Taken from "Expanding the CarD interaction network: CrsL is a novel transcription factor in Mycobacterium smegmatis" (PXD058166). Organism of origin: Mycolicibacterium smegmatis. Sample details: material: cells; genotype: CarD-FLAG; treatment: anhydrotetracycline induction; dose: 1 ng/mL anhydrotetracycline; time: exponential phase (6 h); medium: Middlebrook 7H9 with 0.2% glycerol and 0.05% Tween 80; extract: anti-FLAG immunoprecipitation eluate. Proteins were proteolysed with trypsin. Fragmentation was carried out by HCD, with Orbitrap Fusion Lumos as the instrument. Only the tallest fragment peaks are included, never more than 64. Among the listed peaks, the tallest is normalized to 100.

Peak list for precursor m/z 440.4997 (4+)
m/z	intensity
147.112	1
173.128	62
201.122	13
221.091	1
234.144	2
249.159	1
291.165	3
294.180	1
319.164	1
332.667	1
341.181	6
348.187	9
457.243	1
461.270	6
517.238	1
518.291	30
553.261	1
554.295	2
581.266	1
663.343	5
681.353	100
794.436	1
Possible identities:
#1 VRDLQPYIGKEIEAK - 60%
Labelled peaks: 147.11 -> y1; 201.12 -> y2-NH3
Probable co-eluting peptide: SLYGLGGSK, 2+, precursor 441.24. Ions: 234.14 -> y2; 291.17 -> y3; 348.19 -> y4; 461.27 -> y5; 518.29 -> y6; 681.35 -> y7; 794.44 -> y8